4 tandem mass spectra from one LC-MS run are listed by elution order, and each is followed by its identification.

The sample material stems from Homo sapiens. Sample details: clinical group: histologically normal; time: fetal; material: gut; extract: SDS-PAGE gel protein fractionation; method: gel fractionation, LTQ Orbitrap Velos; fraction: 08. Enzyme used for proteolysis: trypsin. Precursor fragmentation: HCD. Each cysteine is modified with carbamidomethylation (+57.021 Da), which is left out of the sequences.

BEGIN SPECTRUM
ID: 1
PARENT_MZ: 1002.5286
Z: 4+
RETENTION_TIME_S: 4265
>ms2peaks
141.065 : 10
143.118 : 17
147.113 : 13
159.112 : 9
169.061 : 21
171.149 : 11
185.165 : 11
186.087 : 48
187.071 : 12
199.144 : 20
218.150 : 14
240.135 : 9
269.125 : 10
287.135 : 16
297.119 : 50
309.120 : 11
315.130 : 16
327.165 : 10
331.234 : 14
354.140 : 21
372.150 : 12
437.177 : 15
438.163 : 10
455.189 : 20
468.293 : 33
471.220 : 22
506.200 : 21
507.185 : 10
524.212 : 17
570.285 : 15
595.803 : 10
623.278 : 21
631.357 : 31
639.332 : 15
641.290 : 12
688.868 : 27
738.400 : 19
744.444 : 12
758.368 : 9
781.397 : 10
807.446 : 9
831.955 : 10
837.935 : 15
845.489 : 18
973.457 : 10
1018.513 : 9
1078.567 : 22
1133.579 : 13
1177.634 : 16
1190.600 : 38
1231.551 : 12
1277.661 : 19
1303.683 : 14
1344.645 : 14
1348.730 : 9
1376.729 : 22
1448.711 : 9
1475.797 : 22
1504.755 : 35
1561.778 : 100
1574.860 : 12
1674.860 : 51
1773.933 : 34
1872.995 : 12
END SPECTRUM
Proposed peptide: EGQGTSVVAQGPSRPLPSTANVVVIGGGSLGCQTLYHLAK with an M+1 precursor - 85%
Explained intensity: 64%; Source protein: Sarcosine dehydrogenase, mitochondrial (SARDH, Q9UL12); Position in protein: 48-87; Precursor neutral mass: 4006.085 Da (M+1 peak)
Identified fragments:
| m/z | ion |
|---|---|
| 147.113 | y1 |
| 169.061 | b2-H2O |
| 171.149 | internal-VV-CO |
| 186.087 | internal-GQ |
| 187.071 | b2 |
| 199.144 | internal-VV |
| 218.150 | y2 |
| 287.135 | a3 |
| 297.119 | b3-H2O |
| 315.130 | b3 |
| 331.234 | y3 |
| 354.140 | b4-H2O |
| 372.150 | b4 |
| 455.189 | b5-H2O |
| 468.293 | y4 |
| 471.220 | internal-PSTAN |
| 570.285 | internal-PSTANV |
| 595.803 | y10^2 |
| 631.357 | y5 |
| 641.290 | b7-H2O |
| 744.444 | y6 |
| 758.368 | b8 |
| 781.397 | y15^2 |
| 837.935 | y16^2 |
| 845.489 | y7 |
| 1133.579 | y9 |
| 1190.600 | y10 |
| 1303.683 | y11 |
| 1504.755 | y14 |
| 1561.778 | y15 |
| 1674.860 | y16 |
| 1773.933 | y17 |
| 1872.995 | y18 |

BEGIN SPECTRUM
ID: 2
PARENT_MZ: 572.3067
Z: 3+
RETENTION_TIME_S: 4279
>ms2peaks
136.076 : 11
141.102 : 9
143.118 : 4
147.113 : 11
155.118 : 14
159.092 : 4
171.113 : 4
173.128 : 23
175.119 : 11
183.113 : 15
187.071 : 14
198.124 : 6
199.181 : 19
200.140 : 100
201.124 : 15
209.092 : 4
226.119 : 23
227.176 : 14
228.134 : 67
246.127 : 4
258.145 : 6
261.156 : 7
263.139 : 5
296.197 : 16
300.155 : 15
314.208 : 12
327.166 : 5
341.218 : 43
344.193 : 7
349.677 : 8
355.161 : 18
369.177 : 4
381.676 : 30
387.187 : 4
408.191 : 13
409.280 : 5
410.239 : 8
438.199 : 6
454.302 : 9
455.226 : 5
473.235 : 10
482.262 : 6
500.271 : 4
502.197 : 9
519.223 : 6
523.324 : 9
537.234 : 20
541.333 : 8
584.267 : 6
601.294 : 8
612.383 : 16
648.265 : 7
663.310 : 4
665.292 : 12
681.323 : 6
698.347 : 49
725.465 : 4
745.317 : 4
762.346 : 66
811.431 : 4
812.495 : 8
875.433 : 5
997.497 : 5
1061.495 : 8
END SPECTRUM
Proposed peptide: NILLSIGELPQEM[Oxidation]NK - 99%
Precursor error: +0.7 ppm; Explained intensity: 83%; Source protein: Microsomal triglyceride transfer protein large subunit (MTTP, P55157); Position in protein: 559-573; Precursor neutral mass: 1713.898 Da
Identified fragments:
| m/z | ion |
|---|---|
| 143.118 | internal-IG-CO |
| 147.113 | y1 |
| 171.113 | internal-IG |
| 173.128 | internal-LS-CO |
| 183.113 | internal-LS-H2O |
| 187.071 | internal-GE |
| 198.124 | internal-PQ-CO |
| 199.181 | internal-IL-CO |
| 200.140 | a2 |
| 201.124 | internal-LS |
| 226.119 | internal-PQ |
| 227.176 | internal-IL |
| 228.134 | b2 |
| 258.145 | internal-SIG |
| 261.156 | y2 |
| 296.197 | internal-LLS-H2O |
| 300.155 | internal-IGE |
| 314.208 | internal-LLS |
| 341.218 | b3 |
| 344.193 | y3-CH4SO |
| 349.677 | y6-CH4SO^2 |
| 355.161 | internal-PQE |
| 381.676 | y6^2 |
| 387.187 | internal-SIGE |
| 408.191 | y3 |
| 454.302 | b4 |
| 473.235 | y4-CH4SO |
| 502.197 | internal-PQEM[Oxidation] |
| 519.223 | y4-H2O |
| 523.324 | b5-H2O |
| 537.234 | y4 |
| 541.333 | b5 |
| 601.294 | y5-CH4SO |
| 648.265 | y5-NH3 |
| 665.292 | y5 |
| 698.347 | y6-CH4SO |
| 745.317 | y6-NH3 |
| 762.346 | y6 |
| 811.431 | y7-CH4SO |
| 875.433 | y7 |
| 997.497 | y9-CH4SO |
| 1061.495 | y9 |

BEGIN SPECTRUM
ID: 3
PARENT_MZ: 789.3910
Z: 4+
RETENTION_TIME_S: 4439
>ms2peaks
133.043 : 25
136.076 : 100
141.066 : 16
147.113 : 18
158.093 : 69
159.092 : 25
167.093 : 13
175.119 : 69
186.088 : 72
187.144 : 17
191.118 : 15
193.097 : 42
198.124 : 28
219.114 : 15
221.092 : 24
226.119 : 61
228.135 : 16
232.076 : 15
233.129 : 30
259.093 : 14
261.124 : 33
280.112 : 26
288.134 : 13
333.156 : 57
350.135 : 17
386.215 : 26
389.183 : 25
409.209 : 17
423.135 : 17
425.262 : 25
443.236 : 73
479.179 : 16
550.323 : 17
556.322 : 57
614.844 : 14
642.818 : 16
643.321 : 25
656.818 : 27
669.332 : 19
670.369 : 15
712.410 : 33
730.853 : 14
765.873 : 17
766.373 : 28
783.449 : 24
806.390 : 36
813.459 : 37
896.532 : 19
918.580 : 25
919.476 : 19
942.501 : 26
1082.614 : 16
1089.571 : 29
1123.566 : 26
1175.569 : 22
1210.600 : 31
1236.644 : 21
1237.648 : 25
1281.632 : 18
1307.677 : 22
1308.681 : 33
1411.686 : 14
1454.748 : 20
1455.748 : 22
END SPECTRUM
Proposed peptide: YPQPPVDHTLGTEAGHFAFFETGVLGPGGR - 90%
Precursor error: +1.3 ppm; Explained intensity: 43%; Source protein: Apical endosomal glycoprotein (MAMDC4, Q6UXC1); Position in protein: 1006-1035; Precursor neutral mass: 3153.535 Da
Identified fragments:
| m/z | ion |
|---|---|
| 136.076 | immonium Y |
| 158.093 | y1-NH3 |
| 175.119 | y1 |
| 233.129 | a2 |
| 261.124 | b2 |
| 386.215 | y4 |
| 389.183 | b3 |
| 409.209 | internal-PPVD |
| 443.236 | y5 |
| 556.322 | y6 |
| 712.410 | y8 |
| 813.459 | y9 |
| 942.501 | y10 |
| 1089.571 | y11 |
| 1236.644 | y12 |
| 1237.648 | y12 isotope |
| 1307.677 | y13 |
| 1308.681 | y13 isotope |
| 1454.748 | y14 |
| 1455.748 | y14 isotope |

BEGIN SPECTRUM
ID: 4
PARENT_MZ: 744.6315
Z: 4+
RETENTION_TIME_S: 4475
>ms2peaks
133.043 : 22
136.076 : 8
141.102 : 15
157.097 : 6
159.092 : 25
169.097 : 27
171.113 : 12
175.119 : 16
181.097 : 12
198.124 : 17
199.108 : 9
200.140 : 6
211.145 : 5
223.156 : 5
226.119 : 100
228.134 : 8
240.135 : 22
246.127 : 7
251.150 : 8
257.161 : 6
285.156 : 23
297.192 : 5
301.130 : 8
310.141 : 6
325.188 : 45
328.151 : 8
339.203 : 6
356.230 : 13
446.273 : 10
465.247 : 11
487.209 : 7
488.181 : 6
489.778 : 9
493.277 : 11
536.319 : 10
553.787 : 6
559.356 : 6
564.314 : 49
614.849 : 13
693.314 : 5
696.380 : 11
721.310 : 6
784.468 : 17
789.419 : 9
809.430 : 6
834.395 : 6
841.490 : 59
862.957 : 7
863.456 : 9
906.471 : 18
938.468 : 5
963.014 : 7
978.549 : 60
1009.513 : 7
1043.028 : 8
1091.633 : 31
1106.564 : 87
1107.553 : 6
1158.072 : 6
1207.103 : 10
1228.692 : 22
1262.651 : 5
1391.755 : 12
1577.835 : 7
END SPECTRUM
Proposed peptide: PQVPAAPTECLSFWYHLHGPQIGTLR - 99%
Precursor error: +1.9 ppm; Explained intensity: 79%; Source protein: Apical endosomal glycoprotein (MAMDC4, Q6UXC1); Position in protein: 715-740; Precursor neutral mass: 2974.497 Da
Identified fragments:
| m/z | ion |
|---|---|
| 133.043 | immonium C(cam) |
| 136.076 | immonium Y |
| 141.102 | internal-PA-CO |
| 159.092 | immonium W |
| 169.097 | internal-PA |
| 171.113 | internal-IG |
| 175.119 | y1 |
| 181.097 | internal-PT-H2O |
| 198.124 | a2 |
| 199.108 | internal-PT |
| 200.140 | internal-QV-CO |
| 223.156 | internal-HL-CO |
| 226.119 | b2 |
| 228.134 | internal-QV |
| 240.135 | internal-PAA |
| 251.150 | internal-HL |
| 297.192 | a3 |
| 301.130 | internal-YH |
| 310.141 | internal-PTE-H2O |
| 325.188 | b3 |
| 328.151 | internal-PTE |
| 339.203 | internal-PQI |
| 446.273 | y4 |
| 487.209 | internal-WYH |
| 488.181 | internal-PTEC |
| 489.778 | y9^2 |
| 493.277 | b5 |
| 536.319 | a6 |
| 559.356 | y5 |
| 564.314 | b6 |
| 614.849 | y11^2 |
| 696.380 | y12^2 |
| 784.468 | y7 |
| 789.419 | y13^2 |
| 841.490 | y8 |
| 862.957 | y14^2 |
| 863.456 | y14^2 isotope |
| 906.471 | y15^2 |
| 963.014 | y16^2 |
| 978.549 | y9 |
| 1043.028 | y17^2 |
| 1091.633 | y10 |
| 1107.553 | y18^2 |
| 1158.072 | y19^2 |
| 1228.692 | y11 |
| 1391.755 | y12 |
| 1577.835 | y13 |